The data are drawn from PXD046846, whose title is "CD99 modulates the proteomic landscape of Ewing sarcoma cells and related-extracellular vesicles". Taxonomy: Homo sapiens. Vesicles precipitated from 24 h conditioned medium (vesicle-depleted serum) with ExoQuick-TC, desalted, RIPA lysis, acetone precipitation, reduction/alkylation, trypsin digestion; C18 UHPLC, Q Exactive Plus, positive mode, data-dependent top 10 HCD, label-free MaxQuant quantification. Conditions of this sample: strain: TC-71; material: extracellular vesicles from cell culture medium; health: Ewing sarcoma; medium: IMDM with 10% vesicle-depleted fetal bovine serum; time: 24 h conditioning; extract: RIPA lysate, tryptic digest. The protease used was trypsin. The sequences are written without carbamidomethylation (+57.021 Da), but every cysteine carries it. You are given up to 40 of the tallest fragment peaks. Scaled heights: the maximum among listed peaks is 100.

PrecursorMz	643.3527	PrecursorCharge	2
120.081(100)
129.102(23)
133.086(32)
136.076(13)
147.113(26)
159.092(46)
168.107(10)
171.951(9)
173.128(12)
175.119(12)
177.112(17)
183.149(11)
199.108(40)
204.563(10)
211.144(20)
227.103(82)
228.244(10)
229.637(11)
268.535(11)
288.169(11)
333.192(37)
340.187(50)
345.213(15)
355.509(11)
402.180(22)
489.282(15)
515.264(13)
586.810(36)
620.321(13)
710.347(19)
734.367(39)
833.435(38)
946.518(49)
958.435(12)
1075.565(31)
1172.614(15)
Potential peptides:
1. IPELVNMGVWK - 0.99
Mods: none; Monoisotopic mass: 1284.6900 Da; Matched intensity: 64%; From protein: Complement C3 (C3, Q2UVX4); Organism: Bos taurus; Order not fixed by the main ion series: G8-V9
Assigned peaks:
y1-H2O 129.102
y1 147.113
Imm-W 159.092
a2 183.149
int PE-CO 199.108
b2 211.144
int PE 227.103
y2 333.192
b3 340.187
int VNMG 402.180
y4 489.282
y10++ 586.810
y5 620.321
y6 734.367
y7 833.435
y8 946.518
y9 1075.565
y10 1172.614